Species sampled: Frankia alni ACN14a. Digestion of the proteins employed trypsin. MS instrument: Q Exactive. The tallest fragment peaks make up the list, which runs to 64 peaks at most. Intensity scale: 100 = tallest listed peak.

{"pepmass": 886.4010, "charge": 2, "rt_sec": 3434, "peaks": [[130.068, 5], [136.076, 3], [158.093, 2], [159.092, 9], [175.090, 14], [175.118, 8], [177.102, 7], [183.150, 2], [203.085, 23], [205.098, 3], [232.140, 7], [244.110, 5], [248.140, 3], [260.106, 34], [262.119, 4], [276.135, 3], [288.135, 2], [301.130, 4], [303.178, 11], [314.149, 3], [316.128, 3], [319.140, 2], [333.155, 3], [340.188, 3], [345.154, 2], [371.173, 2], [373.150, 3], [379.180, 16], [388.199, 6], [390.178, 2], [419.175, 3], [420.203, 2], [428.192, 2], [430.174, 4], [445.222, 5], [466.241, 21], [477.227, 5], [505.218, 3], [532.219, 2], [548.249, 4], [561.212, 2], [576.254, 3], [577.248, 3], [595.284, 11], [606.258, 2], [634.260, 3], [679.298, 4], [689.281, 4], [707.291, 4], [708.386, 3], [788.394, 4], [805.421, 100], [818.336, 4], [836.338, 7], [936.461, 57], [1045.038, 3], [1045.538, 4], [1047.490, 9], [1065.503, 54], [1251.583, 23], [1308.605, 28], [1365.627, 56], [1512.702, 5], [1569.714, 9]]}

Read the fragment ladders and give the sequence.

Precursor (2+) at m/z 886.4010: neutral mass 1770.787 Da.

Starting from water plus a proton (19.018), the y series reads from the C-terminus:
y1 175.118: +156.100 = R
y2 232.140: +57.022 = G
y3 303.178: +71.038 = A
y4 466.241: +163.063 = Y
y5 595.284: +129.043 = E
y7 805.421: +210.137 = possibly L/I + P
y8 936.461: +131.040 = M
y9 1065.503: +129.042 = E
y10 1251.583: +186.080 = W
y11 1308.605: +57.022 = G
y12 1365.627: +57.022 = G
y13 1512.702: +147.075 = F
y14 1569.714: +57.012 = G
Taking the last y ion from MH+ leaves 202.08 = possibly A + M, or T + T

Series: b; read from: N-terminus; start: a proton (1.007):
b2 203.085: +202.078 = possibly A + M, or D + S, or T + T
b3 260.106: +57.021 = G
b(n) 707.291: +447.185 = a gap of unknown composition
b(n) 836.338: +129.047 = E

What the steps support is [gap 202.078]GFGGWEM[gap 210.137]EYAGR; they leave the rest open.

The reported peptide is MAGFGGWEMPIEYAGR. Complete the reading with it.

202.078 Da is MA, whose residues add up to 202.078.
210.137 Da is PI, whose residues add up to 210.137.
Peptide mass: 1770.786 Da (calculated).

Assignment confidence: very high
Assigned peaks: y7 (805.421), y8 (936.461), y12 (1365.627), y9 (1065.503), b3 (260.106), y11 (1308.605), b2 (203.085), y10 (1251.583), y4 (466.241), a2 (175.090), y3 (303.178), y5 (595.284), imm W (159.092), y14 (1569.714), y9-18 (1047.490), y1 (175.118), y2 (232.140), internal GF-28 (177.102), b8 (836.338), y13 (1512.702), internal GW (244.110), internal GGWE (430.174), internal GFG (262.119), a7 (679.298), y7-17 (788.394), b7 (707.291), b7-18 (689.281), internal GGW (301.130), b8-18 (818.336), internal AGFG (333.155), internal WE (316.128), internal PIE (340.188), internal GF (205.098), internal GWE (373.150), imm Y (136.076), internal AGF (276.135), internal WE-28 (288.135), y1-17 (158.093), internal GFGG (319.140)